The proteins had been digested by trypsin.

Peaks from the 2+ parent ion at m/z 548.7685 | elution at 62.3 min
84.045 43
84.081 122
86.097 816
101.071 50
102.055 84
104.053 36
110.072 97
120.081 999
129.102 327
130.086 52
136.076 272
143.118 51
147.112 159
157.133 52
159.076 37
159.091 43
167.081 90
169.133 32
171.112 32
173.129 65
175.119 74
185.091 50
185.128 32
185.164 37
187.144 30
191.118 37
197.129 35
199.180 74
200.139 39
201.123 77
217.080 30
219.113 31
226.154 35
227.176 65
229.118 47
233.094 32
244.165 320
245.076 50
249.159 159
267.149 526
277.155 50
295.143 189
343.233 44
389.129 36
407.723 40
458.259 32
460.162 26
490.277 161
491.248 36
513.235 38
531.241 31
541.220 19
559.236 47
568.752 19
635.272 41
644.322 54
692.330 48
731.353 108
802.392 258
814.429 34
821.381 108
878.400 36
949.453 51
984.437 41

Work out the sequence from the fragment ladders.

Precursor (2+) at m/z 548.7685: neutral mass 1095.522 Da.

y series read C-terminus first; origin at water plus a proton (19.018):
y1 147.112: +128.094 = K
y2 244.165: +97.053 = P
y3 343.233: +99.068 = V
y4 458.259: +115.026 = D
y(n) 644.322: +186.063 = tentatively W, or A + D, or E + G, order unknown
y(n) 731.353: +87.031 = S
y(n) 802.392: +71.039 = A
y(n) 949.453: +147.061 = F
From the last y ion to the whole peptide (MH+): 147.08 = F

The steps fix FFAS[186.063 Da]DVPK, where a mass stands for residues that they leave open.

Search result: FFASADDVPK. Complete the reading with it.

186.063 = AD (calculated 186.064)
The whole peptide comes to 1095.524 Da, against 1095.522 measured.

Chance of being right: 0.99
Assignments: 120.081 is immonium F, 267.149 is a2, 129.102 is y1-H2O, 244.165 is y2, 802.392 is y8, 295.143 is b2, 147.112 is y1, 84.081 is immonium K-NH3, 731.353 is y7, 644.322 is y6, 130.086 is y1-NH3, 949.453 is y9, 343.233 is y3, 191.118 is internal FA-CO, 159.076 is internal AS, 389.129 is internal SADD, 226.154 is y2-H2O, 197.129 is internal VP, 458.259 is y4, 169.133 is internal VP-CO, 219.113 is internal FA